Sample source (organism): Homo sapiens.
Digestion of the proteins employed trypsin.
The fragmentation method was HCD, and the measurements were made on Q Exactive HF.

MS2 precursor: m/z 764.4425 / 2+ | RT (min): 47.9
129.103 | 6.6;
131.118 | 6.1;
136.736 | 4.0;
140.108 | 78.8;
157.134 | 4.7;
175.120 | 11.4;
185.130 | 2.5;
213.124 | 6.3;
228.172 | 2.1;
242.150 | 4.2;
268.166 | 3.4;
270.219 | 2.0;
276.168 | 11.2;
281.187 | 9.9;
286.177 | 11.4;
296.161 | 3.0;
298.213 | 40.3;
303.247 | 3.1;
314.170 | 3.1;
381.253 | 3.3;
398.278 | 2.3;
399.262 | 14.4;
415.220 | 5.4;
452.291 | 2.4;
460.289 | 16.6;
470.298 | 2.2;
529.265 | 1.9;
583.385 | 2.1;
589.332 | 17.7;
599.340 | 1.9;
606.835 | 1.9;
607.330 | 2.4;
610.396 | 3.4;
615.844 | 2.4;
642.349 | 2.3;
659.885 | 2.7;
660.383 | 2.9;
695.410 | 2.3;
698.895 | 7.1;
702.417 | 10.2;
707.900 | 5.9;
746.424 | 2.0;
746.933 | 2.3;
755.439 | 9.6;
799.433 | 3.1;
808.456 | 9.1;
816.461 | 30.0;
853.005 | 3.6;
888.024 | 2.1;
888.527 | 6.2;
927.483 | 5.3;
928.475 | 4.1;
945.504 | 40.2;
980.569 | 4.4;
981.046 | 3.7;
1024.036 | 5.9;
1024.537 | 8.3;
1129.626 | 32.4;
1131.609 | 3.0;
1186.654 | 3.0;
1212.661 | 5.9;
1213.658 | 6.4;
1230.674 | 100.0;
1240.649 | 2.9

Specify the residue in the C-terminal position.
R (arginine).

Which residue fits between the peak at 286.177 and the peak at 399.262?
The match is leucine or isoleucine (L/I): gap 113.085, residue mass 113.084.

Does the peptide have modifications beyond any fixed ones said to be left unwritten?
Yes, list propionylation on K7.

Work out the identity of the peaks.
- a2, 157.134
- y1, 175.120
- b2, 185.130
- b3-H2O, 268.166
- b3, 286.177
- int. ALE-H2O, 296.161
- int. ALE, 314.170
- b4-H2O, 381.253
- b4, 399.262
- int. TALE, 415.220
- int. K(prop)LTA, 470.298
- y5, 589.332
- b6, 642.349
- y12-H2O²⁺, 698.895
- y6, 702.417
- y12²⁺, 707.900
- p-H2O²⁺, 755.439
- b7-H2O, 808.456
- y9, 1129.626

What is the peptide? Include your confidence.
#1 LATLNEK(prop)LTALER, probability 90%

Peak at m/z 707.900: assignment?
Identity of m/z 707.900: y12²⁺ - the last 12 residues (ATLNEKLTALER), charge 2+.

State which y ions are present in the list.
y1, y5, y6, y9 and y12.

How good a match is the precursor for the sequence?
The error is +2.4 ppm, given a calculated m/z of 764.4407.

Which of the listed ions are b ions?
b2, b3, b4 and b6.